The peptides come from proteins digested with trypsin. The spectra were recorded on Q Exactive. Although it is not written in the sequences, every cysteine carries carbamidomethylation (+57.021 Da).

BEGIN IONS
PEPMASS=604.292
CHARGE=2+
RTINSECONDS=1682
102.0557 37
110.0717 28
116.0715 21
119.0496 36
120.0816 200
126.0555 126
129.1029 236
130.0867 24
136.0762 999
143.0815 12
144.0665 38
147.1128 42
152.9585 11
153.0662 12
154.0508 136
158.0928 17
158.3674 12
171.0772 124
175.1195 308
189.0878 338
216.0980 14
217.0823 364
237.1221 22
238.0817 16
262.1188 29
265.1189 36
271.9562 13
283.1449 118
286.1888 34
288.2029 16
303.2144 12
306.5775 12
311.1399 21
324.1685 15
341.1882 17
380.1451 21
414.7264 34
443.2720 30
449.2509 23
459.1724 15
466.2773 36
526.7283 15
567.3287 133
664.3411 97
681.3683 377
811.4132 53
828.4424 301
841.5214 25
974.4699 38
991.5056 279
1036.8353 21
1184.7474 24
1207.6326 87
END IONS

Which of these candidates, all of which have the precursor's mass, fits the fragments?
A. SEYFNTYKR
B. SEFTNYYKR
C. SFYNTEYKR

A.

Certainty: 99%
Peak annotations:
- 136.0762: imm. Y
- 681.3683: y5
- 217.0823: b2
- 189.0878: a2
- 175.1195: y1
- 828.4424: y6
- 991.5056: y7
- 120.0816: imm. F
- 567.3287: y4
- 283.1449: YF-CO internal
- 664.3411: y5-NH3
- 811.4132: y6-NH3
- 974.4699: y7-NH3
- 102.0557: imm. E
- 265.1189: TY internal
- 466.2773: y3
- 414.7264: y6(2+)
- 286.1888: y2-NH3
- 262.1188: FN internal
- 449.2509: y3-NH3
- 237.1221: TY-CO internal
- 380.1451: b3
- 311.1399: YF internal
- 341.1882: y5(2+)
- 158.0928: y1-NH3
- 216.0980: NT internal
- 303.2144: y2